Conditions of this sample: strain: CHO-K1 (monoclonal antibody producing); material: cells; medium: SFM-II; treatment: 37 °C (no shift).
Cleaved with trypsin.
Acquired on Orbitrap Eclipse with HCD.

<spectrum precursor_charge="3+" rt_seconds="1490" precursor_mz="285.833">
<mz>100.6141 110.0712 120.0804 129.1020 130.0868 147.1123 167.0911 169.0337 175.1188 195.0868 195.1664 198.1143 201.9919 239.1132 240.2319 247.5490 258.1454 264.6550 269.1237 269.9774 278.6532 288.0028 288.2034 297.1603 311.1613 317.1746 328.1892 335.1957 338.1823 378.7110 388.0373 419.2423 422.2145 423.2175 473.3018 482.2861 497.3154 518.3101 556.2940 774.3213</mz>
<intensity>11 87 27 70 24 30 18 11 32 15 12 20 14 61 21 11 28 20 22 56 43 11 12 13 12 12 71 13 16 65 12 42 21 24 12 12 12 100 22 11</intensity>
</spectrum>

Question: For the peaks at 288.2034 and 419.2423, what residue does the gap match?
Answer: It works out to 131.0389, which fits methionine (M) (residue mass 131.0405).

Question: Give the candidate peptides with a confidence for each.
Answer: VTHVMIR (prob. 99%)

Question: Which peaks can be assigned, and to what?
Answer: imm. H at 110.0712; y1 at 175.1188; y2 at 288.2034; y5(2+) at 328.1892; b3 at 338.1823; y6(2+) at 378.7110; y3 at 419.2423; y4 at 518.3101

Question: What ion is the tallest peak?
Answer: The ion at m/z 518.3101 is y4, corresponding to the last 4 residues (VMIR), charge 1+.

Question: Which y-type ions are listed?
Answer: y1, y2, y3, y4, y5 and y6.

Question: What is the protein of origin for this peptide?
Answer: Tyrosine-protein phosphatase non-receptor type (Ptpn11, A0A9J7FYL8), residues 167 to 173 (not unique: other genes encoding it, 2).

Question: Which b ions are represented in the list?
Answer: b3.